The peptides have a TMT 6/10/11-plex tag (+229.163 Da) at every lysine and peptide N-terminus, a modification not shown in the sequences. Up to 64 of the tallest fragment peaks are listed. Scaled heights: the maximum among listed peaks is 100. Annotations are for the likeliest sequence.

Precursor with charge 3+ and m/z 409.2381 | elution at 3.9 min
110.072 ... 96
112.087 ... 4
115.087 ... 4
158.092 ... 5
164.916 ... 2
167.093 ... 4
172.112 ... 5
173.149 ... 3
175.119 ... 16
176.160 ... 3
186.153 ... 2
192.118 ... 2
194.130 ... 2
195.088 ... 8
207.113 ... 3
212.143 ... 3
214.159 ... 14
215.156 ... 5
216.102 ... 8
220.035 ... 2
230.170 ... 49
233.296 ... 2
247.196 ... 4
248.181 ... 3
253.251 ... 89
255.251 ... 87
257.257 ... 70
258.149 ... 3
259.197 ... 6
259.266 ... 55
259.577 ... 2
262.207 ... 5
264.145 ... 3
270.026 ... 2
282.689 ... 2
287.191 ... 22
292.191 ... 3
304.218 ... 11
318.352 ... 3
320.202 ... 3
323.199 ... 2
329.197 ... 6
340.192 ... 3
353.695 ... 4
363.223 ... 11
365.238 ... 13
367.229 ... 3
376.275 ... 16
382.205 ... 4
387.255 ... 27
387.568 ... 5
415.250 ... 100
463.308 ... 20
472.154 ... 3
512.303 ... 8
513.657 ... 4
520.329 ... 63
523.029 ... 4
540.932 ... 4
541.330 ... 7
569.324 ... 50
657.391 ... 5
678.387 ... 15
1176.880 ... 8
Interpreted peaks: {"y1": 376.28, "y2": 463.31, "y3": 520.33, "y4": 657.39, "y4^2+": 329.20, "b1": 287.19, "b2": 415.25, "b3": 512.30, "b4": 569.32, "b5^2+": 353.70, "b6^2+": 382.21, "a1": 259.20, "a2": 387.26, "a4": 541.33, "int GH-28": 167.09, "int GH": 195.09, "imm(H)": 110.07, "whole tag": 230.17}
ID: GQPGHGSK, 90%
Monoisotopic mass: 1224.6981 Da
Matched intensity: 50%
Cleavages seen: 7 of 7
Protein: N-acyl-aliphatic-L-amino acid amidohydrolase (KIW84_022447, A0A9D4YEF2)
Position in protein: 227-234
Taxon: Pisum sativum

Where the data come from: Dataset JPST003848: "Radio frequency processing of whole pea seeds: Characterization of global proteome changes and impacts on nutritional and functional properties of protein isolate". The sample was prepared from Lathyrus oleraceus subsp. oleraceus. Protease for the digest: trypsin. Mass spectrometer used: Q Exactive.